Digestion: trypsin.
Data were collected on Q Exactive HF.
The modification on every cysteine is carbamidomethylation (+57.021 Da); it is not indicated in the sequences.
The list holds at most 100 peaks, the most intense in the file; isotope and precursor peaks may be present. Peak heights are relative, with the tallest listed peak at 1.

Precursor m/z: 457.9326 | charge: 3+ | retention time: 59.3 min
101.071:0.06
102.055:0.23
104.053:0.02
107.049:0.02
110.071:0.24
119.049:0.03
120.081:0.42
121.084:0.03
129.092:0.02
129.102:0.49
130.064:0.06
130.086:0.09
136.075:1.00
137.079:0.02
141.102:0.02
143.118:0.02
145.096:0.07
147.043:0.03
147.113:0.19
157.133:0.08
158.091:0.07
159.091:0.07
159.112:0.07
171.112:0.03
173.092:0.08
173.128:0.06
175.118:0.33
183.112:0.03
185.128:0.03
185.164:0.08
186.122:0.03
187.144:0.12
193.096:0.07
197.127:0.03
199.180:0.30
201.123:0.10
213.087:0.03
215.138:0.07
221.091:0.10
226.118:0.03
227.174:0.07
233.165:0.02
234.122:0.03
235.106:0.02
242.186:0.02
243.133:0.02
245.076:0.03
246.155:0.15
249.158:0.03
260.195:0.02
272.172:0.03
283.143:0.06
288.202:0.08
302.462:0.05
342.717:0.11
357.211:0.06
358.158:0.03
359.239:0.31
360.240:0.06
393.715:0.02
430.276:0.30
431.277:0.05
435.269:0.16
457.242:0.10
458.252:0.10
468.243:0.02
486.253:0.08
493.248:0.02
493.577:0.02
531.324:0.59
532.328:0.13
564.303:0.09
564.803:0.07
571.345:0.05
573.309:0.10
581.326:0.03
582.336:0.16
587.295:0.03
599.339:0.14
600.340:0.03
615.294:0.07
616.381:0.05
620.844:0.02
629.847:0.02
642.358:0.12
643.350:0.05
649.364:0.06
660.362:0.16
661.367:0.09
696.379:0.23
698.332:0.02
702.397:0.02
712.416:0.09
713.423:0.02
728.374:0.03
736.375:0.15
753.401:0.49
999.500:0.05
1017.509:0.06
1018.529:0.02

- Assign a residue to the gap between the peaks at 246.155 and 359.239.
  The gap comes to 113.084. The residue that fits is leucine or isoleucine (L/I), residue mass 113.084.

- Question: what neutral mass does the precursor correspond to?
  From (m/z − 1.00728) × 3 we get 1370.776 Da.

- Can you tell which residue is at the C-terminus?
  R = arginine.

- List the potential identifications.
  LLKDELETALAR (0.99)

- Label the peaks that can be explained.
  y1 175.118
y2 246.155
y3 359.239
y4 430.276
y5 531.324
y6 660.362
y9 1017.509
y10^2 573.309
y11^2 629.847
b2 227.174
b5 599.339
b6 712.416
y1-17 158.091
y6-18 642.358
y9-18 999.500
y10-18^2 564.303
y11-18^2 620.844
b5-18 581.326
a2 199.180
a5 571.345
int(LKD) 357.211
int(DEL) 358.158
int(LKDE) 486.253
immonium E 102.055
y3 isotope 360.240
y4 isotope 431.277
y5 isotope 532.328
y10-18^2 isotope 564.803
b5 isotope 600.340
y6 isotope 661.367
b6 isotope 713.423
Further peaks fit a co-eluting peptide: YGNFFIR (2+, m/z 458.74): b2 221.091, y2 288.202, y3 435.269, y4 582.336, y5 696.379, y6 753.401